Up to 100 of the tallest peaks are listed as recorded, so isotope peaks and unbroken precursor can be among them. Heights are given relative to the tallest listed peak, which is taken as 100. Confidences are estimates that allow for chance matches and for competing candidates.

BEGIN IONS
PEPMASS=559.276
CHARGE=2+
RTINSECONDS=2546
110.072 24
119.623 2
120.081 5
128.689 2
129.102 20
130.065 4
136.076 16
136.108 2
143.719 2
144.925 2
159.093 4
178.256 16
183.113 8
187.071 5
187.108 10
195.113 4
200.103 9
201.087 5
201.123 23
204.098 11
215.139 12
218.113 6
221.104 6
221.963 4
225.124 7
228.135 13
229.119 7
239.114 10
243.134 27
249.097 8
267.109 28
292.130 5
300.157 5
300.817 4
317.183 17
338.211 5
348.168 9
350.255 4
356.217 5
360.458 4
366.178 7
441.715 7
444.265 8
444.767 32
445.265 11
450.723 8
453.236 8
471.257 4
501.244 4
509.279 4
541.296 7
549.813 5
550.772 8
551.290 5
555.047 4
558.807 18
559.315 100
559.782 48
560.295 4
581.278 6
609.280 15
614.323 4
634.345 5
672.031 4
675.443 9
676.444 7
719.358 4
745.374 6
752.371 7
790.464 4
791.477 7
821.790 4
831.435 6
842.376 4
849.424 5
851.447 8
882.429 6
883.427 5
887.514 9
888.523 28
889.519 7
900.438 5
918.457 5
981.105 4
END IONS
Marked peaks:
110.07 imm(H)
136.08 imm(Y)
159.09 imm(W)
200.10 y2-H2O
201.09 y2-NH3
218.11 y2
239.11 a2
249.10 b2-H2O
267.11 b2
348.17 b3-H2O
366.18 b3
441.72 b7-H2O²⁺
450.72 b7²⁺
509.28 y4
550.77 precursor-NH3²⁺
609.28 b5
719.36 b6-H2O
752.37 y6
851.45 y7
882.43 b7-H2O
883.43 b7-H2O iso1
900.44 b7
Top candidate: HEVGWKYQA
Match confidence: 0.95
Elemental formula: C52H72N14O14 | Calculated mass: 1116.5352 Da | Share of listed intensity explained: 25% | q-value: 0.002 | Protein: Large ribosomal subunit protein uL13 (RPL13A, P40429) | Position in protein: 143-151 | Order not shown by the fragments: H1-E2, G4-W5, K6-Y7, Q8-A9

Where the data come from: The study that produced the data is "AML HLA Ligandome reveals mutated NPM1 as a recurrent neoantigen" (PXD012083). Organism(s): Homo sapiens. The sample: clinical group: acute myeloid leukemia; extract: HLA-bound peptides (immunoprecipitation). Data were acquired on peptides that had not been treated with a protease. The fragments were produced by HCD.